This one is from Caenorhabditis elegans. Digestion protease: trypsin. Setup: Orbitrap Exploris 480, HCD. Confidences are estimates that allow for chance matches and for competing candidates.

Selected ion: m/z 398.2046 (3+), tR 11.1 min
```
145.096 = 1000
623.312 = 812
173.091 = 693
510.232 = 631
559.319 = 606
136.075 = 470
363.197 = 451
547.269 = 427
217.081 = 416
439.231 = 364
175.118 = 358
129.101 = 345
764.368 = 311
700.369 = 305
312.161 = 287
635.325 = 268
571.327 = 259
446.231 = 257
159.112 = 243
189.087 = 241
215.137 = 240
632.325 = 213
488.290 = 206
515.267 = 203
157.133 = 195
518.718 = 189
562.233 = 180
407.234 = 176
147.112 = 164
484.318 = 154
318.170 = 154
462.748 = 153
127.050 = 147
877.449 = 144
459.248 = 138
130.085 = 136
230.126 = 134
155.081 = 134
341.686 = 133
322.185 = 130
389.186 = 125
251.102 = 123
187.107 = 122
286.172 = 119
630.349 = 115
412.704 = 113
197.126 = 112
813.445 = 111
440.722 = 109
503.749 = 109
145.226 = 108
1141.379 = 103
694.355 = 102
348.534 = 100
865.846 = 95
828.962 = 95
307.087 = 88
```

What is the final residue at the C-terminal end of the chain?
That is arginine (R).

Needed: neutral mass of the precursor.
1191.592 Da, obtained as 3 × (m/z − 1.00728).

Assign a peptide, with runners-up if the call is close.
VSELEM(ox)ANKR
P(correct): 99%

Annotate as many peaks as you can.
[(159.112, "a2"), (175.118, "y1"), (187.107, "b2"), (318.170, "y5 2+"), (439.231, "y7 2+"), (488.290, "y4"), (503.749, "y8 2+"), (515.267, "y9-CH4SO 2+"), (547.269, "y9 2+"), (571.327, "y5-CH4SO"), (635.325, "y5"), (700.369, "y6-CH4SO"), (764.368, "y6"), (877.449, "y7")]

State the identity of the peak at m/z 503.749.
m/z: 503.749 | Ion: y8 2+ | Description: the last 8 residues (ELEMANKR), charge 2+

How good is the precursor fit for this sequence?
Error in ppm: +0.2 (calculated m/z 398.2045).

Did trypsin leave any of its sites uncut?
1 (after K9).

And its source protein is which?
Rab GTPase-activating protein eat-17 (eat-17, S6F527), residues 563 to 572.